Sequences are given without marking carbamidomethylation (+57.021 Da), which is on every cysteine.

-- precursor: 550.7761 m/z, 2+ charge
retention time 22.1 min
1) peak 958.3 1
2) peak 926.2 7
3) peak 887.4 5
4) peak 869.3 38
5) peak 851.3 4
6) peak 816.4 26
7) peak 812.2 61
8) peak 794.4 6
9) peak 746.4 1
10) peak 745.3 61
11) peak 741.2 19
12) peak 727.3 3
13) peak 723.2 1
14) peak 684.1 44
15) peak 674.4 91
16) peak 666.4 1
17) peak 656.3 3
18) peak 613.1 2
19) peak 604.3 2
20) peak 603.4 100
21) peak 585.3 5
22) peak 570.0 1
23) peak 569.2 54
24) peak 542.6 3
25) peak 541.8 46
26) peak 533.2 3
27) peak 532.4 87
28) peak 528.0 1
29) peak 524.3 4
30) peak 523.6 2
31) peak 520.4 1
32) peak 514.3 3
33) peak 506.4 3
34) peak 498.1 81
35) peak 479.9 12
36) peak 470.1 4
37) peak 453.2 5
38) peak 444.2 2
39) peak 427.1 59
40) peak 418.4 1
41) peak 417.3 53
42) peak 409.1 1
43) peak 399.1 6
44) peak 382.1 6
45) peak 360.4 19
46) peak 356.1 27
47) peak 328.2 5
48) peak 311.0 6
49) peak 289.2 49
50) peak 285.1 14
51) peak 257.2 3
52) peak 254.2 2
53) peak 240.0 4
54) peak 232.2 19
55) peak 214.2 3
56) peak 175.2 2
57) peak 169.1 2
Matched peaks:
y2: 232.2
a4: 257.2
b4: 285.1
y3: 289.2
a5: 328.2
b5: 356.1
y4: 360.4
y5: 417.3
y5 M+1: 418.4
b6: 427.1
y11²⁺: 444.2
y12²⁺: 479.9
b7: 498.1
y6-H2O: 514.3
y6: 532.4
y6 M+1: 533.2
precursor-H2O²⁺: 541.8
b8: 569.2
b8 M+1: 570.0
y7-H2O: 585.3
y7: 603.4
y7 M+1: 604.3
y8: 674.4
b9: 684.1
y9-H2O: 727.3
b10: 741.2
y9: 745.3
y9 M+1: 746.4
b11-H2O: 794.4
b11: 812.2
y10: 816.4
b12-H2O: 851.3
b12: 869.3
y11: 887.4
b13: 926.2
Candidates:
- AAAAAAAADGAGGR (0.99)
Modifications: none
Formula: C43H73N17O17
Calculated monoisotopic mass: 1099.5370 Da
Cleavages seen: 12 of 13
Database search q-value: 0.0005
Precursor neutral mass: 1099.538 Da

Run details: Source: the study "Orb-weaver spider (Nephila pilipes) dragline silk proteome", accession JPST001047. The sample was taken from Nephila pilipes. Sample conditions: material: dragline silk. Digestion protease: trypsin. Spectra from LTQ Orbitrap. Fragment masses are of low resolution, good to about 0.5 m/z.